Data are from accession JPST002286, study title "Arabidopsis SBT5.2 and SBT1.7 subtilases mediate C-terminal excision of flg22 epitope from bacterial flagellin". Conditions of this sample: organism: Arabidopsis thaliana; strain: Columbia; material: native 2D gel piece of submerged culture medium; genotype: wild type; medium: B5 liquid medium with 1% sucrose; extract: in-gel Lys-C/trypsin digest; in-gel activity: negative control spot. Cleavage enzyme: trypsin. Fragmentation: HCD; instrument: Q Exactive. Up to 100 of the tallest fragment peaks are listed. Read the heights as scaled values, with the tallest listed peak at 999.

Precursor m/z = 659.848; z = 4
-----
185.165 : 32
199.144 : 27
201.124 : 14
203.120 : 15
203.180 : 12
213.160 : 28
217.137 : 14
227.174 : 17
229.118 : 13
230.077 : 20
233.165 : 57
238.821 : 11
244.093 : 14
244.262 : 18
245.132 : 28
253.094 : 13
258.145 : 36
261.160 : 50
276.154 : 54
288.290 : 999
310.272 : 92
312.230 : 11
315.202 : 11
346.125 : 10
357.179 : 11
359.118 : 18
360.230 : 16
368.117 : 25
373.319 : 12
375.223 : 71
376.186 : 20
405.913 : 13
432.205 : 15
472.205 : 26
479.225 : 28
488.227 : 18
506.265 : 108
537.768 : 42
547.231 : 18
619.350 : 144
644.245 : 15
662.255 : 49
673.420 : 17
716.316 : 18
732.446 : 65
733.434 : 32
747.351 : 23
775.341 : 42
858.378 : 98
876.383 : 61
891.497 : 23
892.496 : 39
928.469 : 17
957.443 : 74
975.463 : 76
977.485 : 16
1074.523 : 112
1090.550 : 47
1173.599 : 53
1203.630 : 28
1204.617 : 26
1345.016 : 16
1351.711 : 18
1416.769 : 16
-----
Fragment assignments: 276.154 y2, 375.223 y3, 506.265 y4, 619.350 y5, 732.446 y6, 1090.550 y9, 1203.630 y10, 432.205 b3, 547.231 b4, 662.255 b5, 775.341 b6, 876.383 b7, 975.463 b8, 488.227 b8^2, 1074.523 b9, 537.768 b9^2, 1173.599 b10, 258.145 y2-H2O, 644.245 b5-H2O, 858.378 b7-H2O, 957.443 b8-H2O, 479.225 b8-H2O^2, 747.351 a6, 312.230 internal-VVI, 357.179 internal-NEL, 359.118 internal-DNE, 360.230 internal-VIF, 368.117 internal-HDD, 376.186 internal-FID, 472.205 internal-IDNE
Candidate peptides:
1. FFHDDITVVVIFIDNELLMVEK | 99%
Chemical formula: C124H190N26O35S
Theoretical neutral mass: 2635.3608 Da
Matched intensity: 44%
Bonds covered: 15 of 21
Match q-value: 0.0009
Neutral mass: 2635.363 Da
Stretches of unproven order: F1-H3, I11-F12, D14-E16, E21-K22